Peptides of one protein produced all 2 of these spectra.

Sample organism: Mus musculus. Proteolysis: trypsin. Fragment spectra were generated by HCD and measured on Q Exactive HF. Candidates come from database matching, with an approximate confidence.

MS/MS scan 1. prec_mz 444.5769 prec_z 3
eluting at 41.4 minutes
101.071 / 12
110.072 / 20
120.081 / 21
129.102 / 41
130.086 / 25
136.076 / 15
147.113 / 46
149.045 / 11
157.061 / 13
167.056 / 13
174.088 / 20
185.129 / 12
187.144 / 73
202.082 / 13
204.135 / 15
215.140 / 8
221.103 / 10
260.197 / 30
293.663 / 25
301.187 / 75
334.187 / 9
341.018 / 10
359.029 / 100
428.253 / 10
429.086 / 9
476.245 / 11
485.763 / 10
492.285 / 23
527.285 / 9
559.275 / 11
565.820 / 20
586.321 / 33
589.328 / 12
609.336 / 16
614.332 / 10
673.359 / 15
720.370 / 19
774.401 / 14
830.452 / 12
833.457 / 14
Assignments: 147.113 is y1, 204.135 is y2, 301.187 is y3, 586.321 is y6, 293.663 is y6^2+, 492.285 is y10^2+, 565.820 is y11^2+, 609.336 is y12^2+, 202.082 is b2, 129.102 is y1-18, 130.086 is y1-17, 174.088 is a2, 120.081 is Imm-F
Candidate: NSFGRLAPSTPGK
Confidence: secure
Not ruled out: -

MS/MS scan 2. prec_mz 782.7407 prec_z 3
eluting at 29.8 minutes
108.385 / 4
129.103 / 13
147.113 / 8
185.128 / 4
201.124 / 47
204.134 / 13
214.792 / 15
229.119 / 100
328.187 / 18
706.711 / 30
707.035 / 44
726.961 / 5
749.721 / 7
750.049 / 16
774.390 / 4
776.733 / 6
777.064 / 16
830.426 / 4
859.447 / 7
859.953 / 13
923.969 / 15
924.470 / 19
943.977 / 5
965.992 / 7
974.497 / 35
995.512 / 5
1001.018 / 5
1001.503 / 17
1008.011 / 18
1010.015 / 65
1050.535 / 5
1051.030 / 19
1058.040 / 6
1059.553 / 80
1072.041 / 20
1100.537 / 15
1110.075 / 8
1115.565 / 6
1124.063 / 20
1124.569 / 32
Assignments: 147.113 is y1, 204.134 is y2, 859.447 is y15^2+, 923.969 is y16^2+, 974.497 is y17^2+, 1010.015 is y18^2+, 1059.553 is y19^2+, 1124.063 is y20^2+, 749.721 is y20^3+, 229.119 is b2, 328.187 is b3, 943.977 is b17^2+, 1008.011 is b18^2+, 1072.041 is b19^2+, 1100.537 is b20^2+, 129.103 is y1-18, 965.992 is y17-17^2+, 1001.018 is y18-18^2+, 1001.503 is y18-17^2+, 1050.535 is y19-18^2+, 1051.030 is y19-17^2+, 1115.565 is y20-17^2+, 201.124 is a2, 776.733 is prec-18^3+, 777.064 is prec-17^3+, 750.049 is y20^3+ iso1, 859.953 is y15^2+ iso1, 924.470 is y16^2+ iso1, 1124.569 is y20^2+ iso1
Candidate: VEVATEETVRAQRTSTQQQGK
Confidence: secure
Not ruled out: -

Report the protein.
Erythrocyte membrane protein band 4.1 like 1 (Epb41l1, E9PV14).